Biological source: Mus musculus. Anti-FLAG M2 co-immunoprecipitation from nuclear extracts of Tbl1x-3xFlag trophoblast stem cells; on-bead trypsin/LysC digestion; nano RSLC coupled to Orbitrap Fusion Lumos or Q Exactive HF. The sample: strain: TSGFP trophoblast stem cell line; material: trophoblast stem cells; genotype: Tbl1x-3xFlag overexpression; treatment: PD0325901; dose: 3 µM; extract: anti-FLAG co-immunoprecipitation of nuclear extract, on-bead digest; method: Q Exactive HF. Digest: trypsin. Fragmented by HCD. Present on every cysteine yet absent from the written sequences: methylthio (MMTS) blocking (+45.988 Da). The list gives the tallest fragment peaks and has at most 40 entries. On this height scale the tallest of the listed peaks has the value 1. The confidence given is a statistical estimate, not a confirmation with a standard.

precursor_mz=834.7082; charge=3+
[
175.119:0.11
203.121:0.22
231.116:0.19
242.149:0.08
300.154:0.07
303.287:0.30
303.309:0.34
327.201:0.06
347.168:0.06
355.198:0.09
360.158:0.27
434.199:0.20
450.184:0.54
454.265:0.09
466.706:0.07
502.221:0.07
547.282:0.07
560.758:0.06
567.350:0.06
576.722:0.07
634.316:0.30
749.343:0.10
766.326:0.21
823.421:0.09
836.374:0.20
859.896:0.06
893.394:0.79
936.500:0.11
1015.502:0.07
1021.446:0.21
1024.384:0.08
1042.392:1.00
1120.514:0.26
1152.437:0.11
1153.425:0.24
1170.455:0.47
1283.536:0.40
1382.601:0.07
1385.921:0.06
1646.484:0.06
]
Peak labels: 175.119 is y1+, 347.168 is y3+, 434.199 is y4+, 547.282 is y5+, 634.316 is y6+, 749.343 is y7+, 836.374 is y8+, 893.394 is y9+, 1042.392 is y10+, 1170.455 is y11+, 1283.536 is y12+, 1382.601 is y13+, 231.116 is b2+, 360.158 is b3+, 766.326 is b6+, 1021.446 is b9+, 1120.514 is b10+, 1024.384 is y10-H2O+, 1152.437 is y11-H2O+, 1153.425 is y11-NH3+, 576.722 is y11-H2O++, 859.896 is y17-H2O++, 203.121 is a2+, 242.149 is int(LQ), 355.198 is int(PSAV), 454.265 is int(PSAVV), 567.350 is int(PSAVVL)
Best hit: VMEMFQPSAVVLQCGSDSLSGDR (confidence 99%)
Modifications: only the fixed ones
Calculated monoisotopic mass: 2501.1059 Da
Error: -1.2 ppm
Intensity explained: 76%
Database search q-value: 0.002
From protein: Histone deacetylase 1 (Hdac1, O09106)
Organism: Mus musculus